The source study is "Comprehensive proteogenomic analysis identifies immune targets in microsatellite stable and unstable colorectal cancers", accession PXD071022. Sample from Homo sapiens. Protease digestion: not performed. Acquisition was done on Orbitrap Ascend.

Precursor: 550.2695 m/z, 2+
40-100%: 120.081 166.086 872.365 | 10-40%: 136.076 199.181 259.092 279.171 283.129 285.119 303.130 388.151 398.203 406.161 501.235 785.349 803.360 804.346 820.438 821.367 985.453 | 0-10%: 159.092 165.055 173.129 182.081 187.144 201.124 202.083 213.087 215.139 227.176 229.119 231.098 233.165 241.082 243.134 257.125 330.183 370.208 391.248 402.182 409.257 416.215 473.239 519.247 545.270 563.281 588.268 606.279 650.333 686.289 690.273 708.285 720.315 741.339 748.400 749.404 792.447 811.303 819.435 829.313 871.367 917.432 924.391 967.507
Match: EEFISNTLF
Probability correct: 99%
Error: +1.0 ppm; Matched intensity: 53%; Precursor neutral mass: 1098.524 Da; Residues the ladder does not order: none
Fragment matches: 120.081: Imm-F, 166.086: y1, 173.129: internal-IS-CO, 187.144: internal-TL-CO, 201.124: internal-IS, 202.083: internal-SN, 215.139: internal-TL, 231.098: a2, 241.082: b2-H2O, 259.092: b2, 279.171: y2, 285.119: internal-SNT-H2O, 303.130: internal-SNT, 388.151: b3-H2O, 406.161: b3, 416.215: internal-ISNT, 501.235: b4-H2O, 519.247: b4, 563.281: y5-H2O, 588.268: b5-H2O, 606.279: b5, 720.315: b6, 803.360: b7-H2O, 804.346: b7-NH3, 821.367: b7, 917.432: b8-NH3